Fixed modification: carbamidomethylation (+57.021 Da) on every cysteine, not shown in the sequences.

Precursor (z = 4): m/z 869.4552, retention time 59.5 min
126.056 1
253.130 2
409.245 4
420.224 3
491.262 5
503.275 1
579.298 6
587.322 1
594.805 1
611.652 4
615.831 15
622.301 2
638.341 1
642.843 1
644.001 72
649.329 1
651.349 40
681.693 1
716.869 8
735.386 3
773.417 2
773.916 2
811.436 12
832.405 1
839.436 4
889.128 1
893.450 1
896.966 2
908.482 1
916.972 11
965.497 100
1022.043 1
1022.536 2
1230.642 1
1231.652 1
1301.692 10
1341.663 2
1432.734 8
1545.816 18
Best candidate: IPPTPFSAPPPAGAMIPPPPSLPGPPRPGMMPAPH
Probability: 85%
Calculated mass: 3473.7815 Da
Backbone bonds with an ion: 10 of 34
Organism: Homo sapiens
Order not fixed by the main ion series: I1-T4, P5-A8, P10-A14, P19-L22, P23-A33, P34-H35
Interpreted peaks:
126.056 1 ?
253.130 2 y2
409.245 4 b4
420.224 3 PPPAG internal
491.262 5 PPPAGA internal
503.275 1 ?
579.298 6 y17^3
587.322 1 ?
594.805 1 ?
611.652 4 y18^3
615.831 15 ?
622.301 2 ?
638.341 1 ?
642.843 1 ?
644.001 72 y19^3
649.329 1 ?
651.349 40 ?
681.693 1 y20^3
716.869 8 ?
735.386 3 ?
773.417 2 ?
773.916 2 ?
811.436 12 b8
832.405 1 ?
839.436 4 ?
889.128 1 ?
893.450 1 ?
896.966 2 ?
908.482 1 b9
916.972 11 y18^2
965.497 100 y19^2
1022.043 1 y20^2
1022.536 2 y20^2 M+1
1230.642 1 ?
1231.652 1 ?
1301.692 10 b14
1341.663 2 y13
1432.734 8 b15
1545.816 18 b16

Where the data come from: The sample derives from Homo sapiens. For these spectra the fragmentation method was HCD.